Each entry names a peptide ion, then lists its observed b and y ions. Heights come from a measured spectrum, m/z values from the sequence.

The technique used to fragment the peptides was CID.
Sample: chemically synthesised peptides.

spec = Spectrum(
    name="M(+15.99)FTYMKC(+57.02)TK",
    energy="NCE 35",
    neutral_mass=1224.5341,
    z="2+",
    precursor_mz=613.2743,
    moz=[248.160,295.111,334.167,396.159,408.191,409.682,415.699,466.222,489.698,536.286,539.757,540.222,559.222,667.327,690.263,818.358,830.390,931.438,978.388,1078.506,1079.436],
    y=[6,36,4,19,28,5,2,26,5,37,17,17,31,39,11,4,83,100,7,12,21],
    assignment=["y2","b2","y5^2","b3","y3","b6^2","y6^2","y7^2","b7^2","y4","y8^2","b8^2","b4","y5","b5","b6","y6","y7","b7","y8","b8"]
)

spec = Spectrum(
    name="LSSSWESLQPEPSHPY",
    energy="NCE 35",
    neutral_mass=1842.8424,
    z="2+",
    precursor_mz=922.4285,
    moz=[279.134,288.155,375.187,416.193,503.225,534.261,561.267,577.777,600.278,642.299,690.309,729.320,735.338,777.341,778.854,783.365,822.370,826.373,831.892,865.886,890.425,954.432,1018.484,1067.516,1115.537,1154.548,1244.579,1283.590,1341.632,1428.664,1469.670,1556.702,1565.723,1643.734],
    y=[1,1,1,1,1,1,1,1,28,1,3,2,1,2,1,1,2,100,1,1,11,7,38,5,1,14,20,7,1,1,2,1,3,1],
    assignment=["y2","b3","b4","y3","y4","y9^2","b5","y10^2","y5","y11^2","b6","y6","y12^2","b7","y13^2","b14^2","y14^2","y7","b15^2","y15^2","b8","y8","b9","y9","b10","y10","b11","y11","b12","b13","y12","y13","b14","y14"]
)

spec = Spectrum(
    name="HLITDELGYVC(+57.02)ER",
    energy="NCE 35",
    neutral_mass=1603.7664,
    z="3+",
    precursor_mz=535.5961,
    moz=[175.119,232.600,233.145,251.150,282.134,304.162,355.179,363.666,392.176,411.721,440.232,448.718,464.192,465.282,513.240,521.764,563.261,570.753,571.298,580.309,621.277,651.313,677.819,709.352,715.835,726.324,734.361,783.345,822.436,879.457,896.429,1025.472,1042.520,1141.589,1301.620],
    y=[3,1,2,1,17,6,5,37,41,41,70,18,86,22,6,100,93,1,95,3,2,8,1,61,12,39,1,66,29,52,1,1,21,1,1],
    assignment=["y1","y3^2","b4^2","b2","y4^2","y2","b6^2","y5^2","y6^2","b7^2","b8^2","y7^2","y3","b4","y8^2","b9^2","y4","y9^2","b10^2","b5","y10^2","b11^2","y11^2","b6","b12^2","y5","y12^2","y6","b7","b8","y7","y8","b9","b10","b11"]
)

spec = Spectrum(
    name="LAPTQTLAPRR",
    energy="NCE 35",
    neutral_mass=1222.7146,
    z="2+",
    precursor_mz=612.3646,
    moz=[175.119,185.128,282.181,331.220,357.224,383.229,421.254,428.273,471.778,499.310,511.287,520.304,525.309,555.823,612.335,612.394,713.442,725.419,796.456,841.500,893.509,942.548,1039.601,1049.610,1110.638],
    y=[3,1,1,1,1,2,3,11,1,9,6,100,1,14,1,1,4,2,2,2,1,2,4,11,1],
    assignment=["y1","b2","b3","y2","y6^2","b4","y7^2","y3","y8^2","y4","b5","y9^2","b10^2","y10^2","b6","y5","y6","b7","b8","y7","b9","y8","y9","b10","y10"]
)

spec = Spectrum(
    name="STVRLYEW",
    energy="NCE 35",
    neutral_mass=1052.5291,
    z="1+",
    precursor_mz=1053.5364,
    moz=[334.140,444.257,497.203,557.341,610.287,720.404,766.388,849.446,865.457,966.504],
    y=[1,19,4,6,1,17,4,100,6,1],
    assignment=["y2","b4","y3","b5","y4","b6","y5","b7","y6","y7"]
)

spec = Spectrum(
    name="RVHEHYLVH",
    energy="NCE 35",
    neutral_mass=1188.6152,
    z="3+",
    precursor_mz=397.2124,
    moz=[128.076,156.077,197.121,255.145,256.177,261.643,266.150,330.172,334.679,368.229,393.236,411.704,467.730,468.246,517.780,522.278,531.293,659.337,668.352,797.394,822.401,934.453,935.485],
    y=[1,87,6,11,5,12,2,75,53,17,7,43,4,100,53,37,47,9,7,2,1,1,1],
    assignment=["y2^2","y1","b3^2","y2","b2","b4^2","y4^2","b5^2","y5^2","y3","b3","b6^2","y7^2","b7^2","b8^2","b4","y4","b5","y5","y6","b6","y7","b7"]
)

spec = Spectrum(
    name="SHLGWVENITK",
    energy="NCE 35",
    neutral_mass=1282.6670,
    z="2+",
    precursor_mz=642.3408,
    moz=[225.098,248.160,291.145,338.182,352.203,361.245,395.204,405.201,462.222,475.287,518.764,530.295,569.288,581.283,598.825,604.330,680.352,703.398,809.394,889.478,923.437,946.499,1036.521,1059.583,1137.569],
    y=[46,4,1,44,1,2,8,1,1,11,1,1,3,11,10,17,6,23,6,16,3,100,11,80,4],
    assignment=["b2","y2","b5^2","b3","y6^2","y3","b4","b7^2","b8^2","y4","b9^2","y9^2","b10^2","b5","y10^2","y5","b6","y6","b7","y7","b8","y8","b9","y9","b10"]
)

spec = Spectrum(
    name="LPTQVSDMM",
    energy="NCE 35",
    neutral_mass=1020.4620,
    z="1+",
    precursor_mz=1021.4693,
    moz=[312.192,396.126,440.250,483.158,539.319,582.226,626.351,710.285,741.378,811.332,872.418,908.385],
    y=[1,2,21,2,55,4,14,9,100,5,72,19],
    assignment=["b3","y3","b4","y4","b5","y5","b6","y6","b7","y7","b8","y8"]
)

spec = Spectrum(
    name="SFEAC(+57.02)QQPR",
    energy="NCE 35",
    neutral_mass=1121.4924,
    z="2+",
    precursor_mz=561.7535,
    moz=[175.119,235.108,272.172,344.663,364.150,380.182,400.230,435.187,444.703,518.237,528.289,595.218,688.320,723.277,759.357,851.335,888.399,948.388],
    y=[7,31,100,2,21,2,38,27,33,8,28,13,48,14,66,68,42,4],
    assignment=["y1","b2","y2","y5^2","b3","y6^2","y3","b4","y7^2","y8^2","y4","b5","y5","b6","y6","b7","y7","b8"]
)

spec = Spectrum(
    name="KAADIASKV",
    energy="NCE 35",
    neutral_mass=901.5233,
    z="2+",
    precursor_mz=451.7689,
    moz=[200.139,246.181,250.147,259.171,271.176,285.666,329.182,333.213,386.203,393.229,404.250,499.287,517.334,570.325,632.361,657.357,703.398,774.436,785.452],
    y=[4,18,1,1,4,1,3,20,47,44,19,25,47,52,11,94,41,100,36],
    assignment=["b2","y2","b5^2","y5^2","b3","b6^2","b7^2","y3","b4","b8^2","y4","b5","y5","b6","y6","b7","y7","y8","b8"]
)

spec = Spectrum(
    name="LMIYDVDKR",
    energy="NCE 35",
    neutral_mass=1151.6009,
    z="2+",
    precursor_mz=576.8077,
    moz=[175.119,245.132,259.158,303.214,316.672,358.216,398.203,418.241,454.745,517.309,520.266,521.279,632.336,636.306,735.375,795.400,850.401,908.484,978.496,1039.524],
    y=[8,32,1,97,1,12,8,6,100,16,25,16,38,9,8,92,59,71,1,2],
    assignment=["y1","b2","y4^2","y2","y5^2","b3","y6^2","y3","y7^2","y4","y8^2","b4","y5","b5","b6","y6","b7","y7","b8","y8"]
)

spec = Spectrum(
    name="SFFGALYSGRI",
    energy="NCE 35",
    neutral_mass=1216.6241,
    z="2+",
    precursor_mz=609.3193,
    moz=[235.108,288.203,298.164,345.224,382.176,390.224,418.735,432.257,439.198,492.269,510.235,543.772,565.803,595.320,623.319,708.404,779.441,786.382,836.462,873.414,930.436,983.531,1086.537],
    y=[7,2,1,18,6,1,1,32,3,71,14,100,1,47,16,37,9,17,26,10,1,19,6],
    assignment=["b2","y2","y5^2","y3","b3","y7^2","y8^2","y4","b4","y9^2","b5","b10^2","y10^2","y5","b6","y6","y7","b7","y8","b8","b9","y9","b10"]
)

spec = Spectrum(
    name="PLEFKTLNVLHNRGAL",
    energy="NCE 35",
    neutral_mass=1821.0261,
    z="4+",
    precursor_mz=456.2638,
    moz=[132.102,203.139,211.144,223.126,260.160,260.821,308.179,334.185,340.187,358.703,369.552,390.727,403.235,415.245,416.262,431.584,440.262,445.933,469.598,472.266,487.255,494.956,497.283,521.632,521.800,530.305,537.970,540.639,553.825,564.318,575.665,578.342,604.349,615.350,646.872,667.363,668.396,716.398,741.931,780.448,806.452,810.454,829.482,862.994,879.516,943.525,993.559,1042.593,1106.643,1155.677,1207.691],
    y=[3,1,22,1,2,17,4,17,28,4,9,16,18,3,7,21,26,5,2,2,22,81,59,12,12,34,53,6,94,38,96,17,100,36,3,33,20,2,14,8,1,1,1,1,1,1,1,1,1,1,1],
    assignment=["y1","y2","b2","y6^3","y3","y7^3","b5^2","y6^2","b3","b6^2","y10^3","y7^2","y11^3","b7^2","y4","b11^3","y8^2","y12^3","b12^3","b8^2","b4","y13^3","y9^2","b13^3","b9^2","y5","y14^3","b14^3","y10^2","b15^3","y15^3","b10^2","y11^2","b5","b11^2","y6","y12^2","b6","y13^2","y7","y14^2","b14^2","b7","y15^2","y8","b8","y9","b9","y10","b10","y11"]
)